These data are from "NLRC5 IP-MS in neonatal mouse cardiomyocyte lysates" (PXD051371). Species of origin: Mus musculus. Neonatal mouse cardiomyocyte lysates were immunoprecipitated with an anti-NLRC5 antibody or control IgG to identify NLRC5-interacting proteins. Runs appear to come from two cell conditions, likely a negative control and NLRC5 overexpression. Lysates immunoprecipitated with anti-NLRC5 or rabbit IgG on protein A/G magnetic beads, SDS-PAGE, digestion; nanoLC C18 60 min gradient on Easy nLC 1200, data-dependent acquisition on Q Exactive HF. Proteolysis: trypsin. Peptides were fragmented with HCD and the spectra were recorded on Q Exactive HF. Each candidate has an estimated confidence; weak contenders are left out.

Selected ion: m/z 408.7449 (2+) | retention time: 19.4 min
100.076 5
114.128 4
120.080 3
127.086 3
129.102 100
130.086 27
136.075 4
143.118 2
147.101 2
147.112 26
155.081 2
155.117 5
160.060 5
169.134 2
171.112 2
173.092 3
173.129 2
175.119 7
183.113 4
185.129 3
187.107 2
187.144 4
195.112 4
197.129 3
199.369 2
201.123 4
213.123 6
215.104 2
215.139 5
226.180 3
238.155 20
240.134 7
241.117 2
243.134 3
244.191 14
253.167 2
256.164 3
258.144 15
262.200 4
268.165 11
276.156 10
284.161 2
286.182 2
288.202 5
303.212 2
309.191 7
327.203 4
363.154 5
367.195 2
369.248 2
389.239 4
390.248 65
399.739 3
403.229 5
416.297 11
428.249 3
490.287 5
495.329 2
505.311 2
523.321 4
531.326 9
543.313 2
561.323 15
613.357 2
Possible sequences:
1. [Formyl]-VKATLEK (90%)
Molecular formula: C36H65N9O12
Calculated monoisotopic mass: 815.4753 Da
Precursor mass error: -0.0 ppm
Bond coverage: 5 of 6
Protein: Myosin-9 (Myh9, Q8VDD5)
Organism: Mus musculus
Observed mass: 815.475 Da
Fragment annotation:
- y1, 147.112
- y2, 276.156
- y3, 389.239
- y4, 490.287
- y5, 561.323
- b2, 256.164
- b3, 327.203
- b4, 428.249
- y1-H2O, 129.102
- y1-NH3, 130.086
- y2-H2O, 258.144
- y5-H2O, 543.313
- b2-H2O, 238.155
- b3-H2O, 309.191
- b5-H2O, 523.321
- a1, 100.076
- p-H2O++, 399.739